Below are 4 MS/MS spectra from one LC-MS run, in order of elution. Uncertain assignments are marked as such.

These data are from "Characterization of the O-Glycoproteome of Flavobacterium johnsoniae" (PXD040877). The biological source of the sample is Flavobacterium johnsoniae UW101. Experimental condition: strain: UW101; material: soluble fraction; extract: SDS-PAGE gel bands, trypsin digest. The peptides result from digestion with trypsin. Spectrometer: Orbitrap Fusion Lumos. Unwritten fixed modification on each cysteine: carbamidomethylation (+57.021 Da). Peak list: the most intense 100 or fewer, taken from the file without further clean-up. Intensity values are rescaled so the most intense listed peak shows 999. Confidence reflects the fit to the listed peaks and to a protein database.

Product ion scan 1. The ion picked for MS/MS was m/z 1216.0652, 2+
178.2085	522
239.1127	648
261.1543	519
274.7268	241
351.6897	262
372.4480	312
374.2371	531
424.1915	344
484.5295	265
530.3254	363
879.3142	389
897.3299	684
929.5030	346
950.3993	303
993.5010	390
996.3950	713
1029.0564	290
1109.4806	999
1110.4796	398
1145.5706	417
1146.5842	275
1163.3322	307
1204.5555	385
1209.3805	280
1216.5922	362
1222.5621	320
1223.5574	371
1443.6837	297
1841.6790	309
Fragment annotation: y2 = 261.1543; y3 = 374.2371; y5 = 530.3254; y10 = 993.5010; b2 = 239.1127; b4 = 424.1915; b8 = 897.3299; b9 = 996.3950; b10 = 1109.4806; b11 = 1222.5621; y10-64 = 929.5030; y12-64 = 1145.5706; b8-18 = 879.3142; b11-18 = 1204.5555; b10 iso1 = 1110.4796; b11 iso1 = 1223.5574
Peptide call: HTNANEDDVLITDGTGM[Oxidation]TGVINK
P(correct): 0.90
Lower-ranked matches: -
PTMs: oxidation on M17
Explained intensity: 66%
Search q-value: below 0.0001
Residues whose order the peaks leave open: H1-T2, N3-A4, N5-D8, T12-D13, G14-T18, G19-V20, N22-K23

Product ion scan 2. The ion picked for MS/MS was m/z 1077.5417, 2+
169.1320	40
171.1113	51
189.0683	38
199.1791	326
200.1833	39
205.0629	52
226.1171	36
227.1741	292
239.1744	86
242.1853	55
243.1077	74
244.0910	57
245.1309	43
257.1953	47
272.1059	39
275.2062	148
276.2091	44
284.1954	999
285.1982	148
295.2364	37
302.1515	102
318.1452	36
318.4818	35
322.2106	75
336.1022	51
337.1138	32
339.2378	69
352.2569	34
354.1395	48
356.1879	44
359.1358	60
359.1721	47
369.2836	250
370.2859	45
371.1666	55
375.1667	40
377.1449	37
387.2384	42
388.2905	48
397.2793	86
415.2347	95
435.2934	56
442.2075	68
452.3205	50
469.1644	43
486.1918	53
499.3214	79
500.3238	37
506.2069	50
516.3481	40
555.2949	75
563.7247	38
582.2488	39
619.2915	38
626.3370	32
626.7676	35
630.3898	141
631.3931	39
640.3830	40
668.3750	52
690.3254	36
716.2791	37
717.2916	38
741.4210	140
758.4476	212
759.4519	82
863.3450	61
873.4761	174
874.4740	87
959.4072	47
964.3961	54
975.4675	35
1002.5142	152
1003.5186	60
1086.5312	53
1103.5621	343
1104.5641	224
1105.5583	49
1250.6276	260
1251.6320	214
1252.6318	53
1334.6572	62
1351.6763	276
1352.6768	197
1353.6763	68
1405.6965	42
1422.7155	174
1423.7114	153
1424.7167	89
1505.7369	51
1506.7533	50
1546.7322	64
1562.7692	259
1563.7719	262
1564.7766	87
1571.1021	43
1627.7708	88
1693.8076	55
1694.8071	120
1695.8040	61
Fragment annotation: y2 = 275.2062; y3 = 388.2905; y4 = 516.3481; y5 = 630.3898; y6 = 758.4476; y7 = 873.4761; y8 = 1002.5142; y9 = 1103.5621; y10 = 1250.6276; y11 = 1351.6763; y12 = 1422.7155; b2 = 227.1741; b3 = 284.1954; b4 = 397.2793; y2-18 = 257.1953; y4-17 = 499.3214; y6-17 = 741.4210; y9-17 = 1086.5312; y11-17 = 1334.6572; y12-17 = 1405.6965; y15-64 = 1693.8076; b7-64 = 668.3750; a2 = 199.1791; a4 = 369.2836; LG internal = 171.1113; GM internal = 189.0683; M[Oxidation]G internal = 205.0629; IK internal = 242.1853; QN internal = 243.1077; DQ internal = 244.0910; GLM[Oxidation] internal = 318.1452; M[Oxidation]GM internal = 336.1022; NQI internal = 356.1879; QNQ internal = 371.1666; GLM[Oxidation]G internal = 375.1667; DQNQ internal = 486.1918; a2 iso1 = 200.1833; y2 iso1 = 276.2091; b3 iso1 = 285.1982; a4 iso1 = 370.2859; y4-17 iso1 = 500.3238; y5 iso1 = 631.3931; y6 iso1 = 759.4519; y7 iso1 = 874.4740; y8 iso1 = 1003.5186; y9 iso1 = 1104.5641; y9 iso2 = 1105.5583; y10 iso1 = 1251.6320; y10 iso2 = 1252.6318; y11 iso1 = 1352.6768; y11 iso2 = 1353.6763; y12 iso1 = 1423.7114; y12 iso2 = 1424.7167
Peptide call: ILGLM[Oxidation]GMATFTEDQNQIKK
P(correct): 0.50
Lower-ranked matches: ILGLMGM[Oxidation]ATFTEDQNQIKK, probability 0.50
Positional isomers that this scan does not fully resolve.

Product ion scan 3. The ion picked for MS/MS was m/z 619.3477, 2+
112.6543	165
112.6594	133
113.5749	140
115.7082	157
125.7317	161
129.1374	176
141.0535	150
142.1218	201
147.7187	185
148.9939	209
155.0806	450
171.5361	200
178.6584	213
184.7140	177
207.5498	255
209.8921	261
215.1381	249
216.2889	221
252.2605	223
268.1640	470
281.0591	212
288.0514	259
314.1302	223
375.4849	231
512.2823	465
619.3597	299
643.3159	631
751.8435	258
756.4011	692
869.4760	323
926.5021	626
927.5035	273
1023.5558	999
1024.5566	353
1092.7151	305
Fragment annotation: y5 = 643.3159; y6 = 756.4011; y7 = 869.4760; y8 = 926.5021; y9 = 1023.5558; y9^2 = 512.2823; b2 = 215.1381; PG internal = 155.0806; PGL internal = 268.1640; y8 iso1 = 927.5035; y9 iso1 = 1024.5566
Peptide call: LTPGLISAFYR
P(correct): 0.99
Lower-ranked matches: -
PTMs: none
Explained intensity: 52%
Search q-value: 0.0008
Residues whose order the peaks leave open: L1-T2, S7-R11

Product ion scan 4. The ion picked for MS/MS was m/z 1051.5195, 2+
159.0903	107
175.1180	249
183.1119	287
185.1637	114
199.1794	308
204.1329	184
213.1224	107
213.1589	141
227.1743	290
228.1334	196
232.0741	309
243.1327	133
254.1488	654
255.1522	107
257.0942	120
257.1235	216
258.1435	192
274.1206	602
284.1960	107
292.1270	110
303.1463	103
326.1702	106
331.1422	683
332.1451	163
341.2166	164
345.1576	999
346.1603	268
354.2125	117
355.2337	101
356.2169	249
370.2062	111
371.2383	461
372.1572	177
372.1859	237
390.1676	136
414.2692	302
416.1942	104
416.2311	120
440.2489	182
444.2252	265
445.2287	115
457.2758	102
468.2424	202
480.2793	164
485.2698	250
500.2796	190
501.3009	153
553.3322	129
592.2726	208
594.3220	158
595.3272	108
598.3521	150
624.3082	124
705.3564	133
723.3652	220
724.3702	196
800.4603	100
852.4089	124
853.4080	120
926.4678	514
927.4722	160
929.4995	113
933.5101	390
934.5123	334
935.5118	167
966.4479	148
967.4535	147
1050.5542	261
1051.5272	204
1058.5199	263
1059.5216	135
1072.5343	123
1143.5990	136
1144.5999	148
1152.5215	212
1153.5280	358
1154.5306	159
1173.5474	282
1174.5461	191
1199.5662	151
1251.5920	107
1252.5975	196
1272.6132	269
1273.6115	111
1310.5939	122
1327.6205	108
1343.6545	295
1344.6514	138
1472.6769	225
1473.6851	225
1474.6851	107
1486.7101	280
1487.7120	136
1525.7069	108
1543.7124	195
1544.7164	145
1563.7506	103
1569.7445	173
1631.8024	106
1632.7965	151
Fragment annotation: y2 = 204.1329; y4 = 414.2692; y5 = 501.3009; b3 = 258.1435; b4 = 372.1859; b5 = 485.2698; b6 = 598.3521; b13 = 1473.6851; y11-64 = 1199.5662; b5-17 = 468.2424; b12-17 = 1327.6205; a5 = 457.2758; p^2 = 1051.5272; imm(W) = 159.0903; b13 iso1 = 1474.6851
Peptide call: SGLNILIQGDWM[Oxidation]EQSPLGK
P(correct): 0.90
Lower-ranked matches: -
PTMs: oxidation on M12
Explained intensity: 13%
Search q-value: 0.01
Residues whose order the peaks leave open: S1-L3, I7-E13, P16-L17, G18-K19